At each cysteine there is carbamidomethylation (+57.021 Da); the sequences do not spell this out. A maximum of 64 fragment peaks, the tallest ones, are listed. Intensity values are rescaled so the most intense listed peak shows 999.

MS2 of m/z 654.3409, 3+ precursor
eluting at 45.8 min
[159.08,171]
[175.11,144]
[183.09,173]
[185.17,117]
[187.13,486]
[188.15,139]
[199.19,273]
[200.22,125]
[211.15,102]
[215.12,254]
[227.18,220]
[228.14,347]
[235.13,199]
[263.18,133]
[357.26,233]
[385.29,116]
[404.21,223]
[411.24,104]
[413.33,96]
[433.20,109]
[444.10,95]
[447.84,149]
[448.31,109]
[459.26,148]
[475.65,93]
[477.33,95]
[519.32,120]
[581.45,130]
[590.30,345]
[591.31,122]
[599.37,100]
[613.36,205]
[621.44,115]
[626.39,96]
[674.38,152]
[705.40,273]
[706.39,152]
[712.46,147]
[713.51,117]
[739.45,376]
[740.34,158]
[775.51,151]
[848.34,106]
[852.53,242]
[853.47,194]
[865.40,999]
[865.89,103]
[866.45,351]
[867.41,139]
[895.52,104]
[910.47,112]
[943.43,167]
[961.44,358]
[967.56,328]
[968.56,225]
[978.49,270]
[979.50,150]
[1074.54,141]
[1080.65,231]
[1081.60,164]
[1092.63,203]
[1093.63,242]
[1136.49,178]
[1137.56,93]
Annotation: 175.11 -> y1, 404.21 -> y3, 519.32 -> y4, 590.30 -> y5, 705.40 -> y6, 865.40 -> y7, 433.20 -> y7++, 978.49 -> y8, 1136.49 -> y10, 227.18 -> b2, 613.36 -> b6, 712.46 -> b7, 848.34 -> y7-NH3, 961.44 -> y8-NH3, 447.84 -> b9-H2O++, 199.19 -> a2, 591.31 -> y5 13C, 706.39 -> y6 13C, 979.50 -> y8 13C, 1137.56 -> y10 13C
Best candidate: ILSELGVLSAICDADTQR
Conf.: 99%
Calculated monoisotopic mass: 1959.9935 Da | Matched intensity: 38% | Protein: Oxidoreductase domain protein (Nmar_0247, A9A315) | Protein's organism: Nitrosopumilus maritimus

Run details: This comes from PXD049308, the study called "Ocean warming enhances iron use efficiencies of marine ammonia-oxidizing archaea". The sample was sourced from Nitrosopumilus maritimus SCM1. Sample conditions: strain: SCM1; material: whole cells; medium: trace metal clean medium with 1 mM ammonia. Digested with trypsin. MS/MS acquired on Orbitrap Fusion. Expect fragment mass errors of up to 0.5 m/z.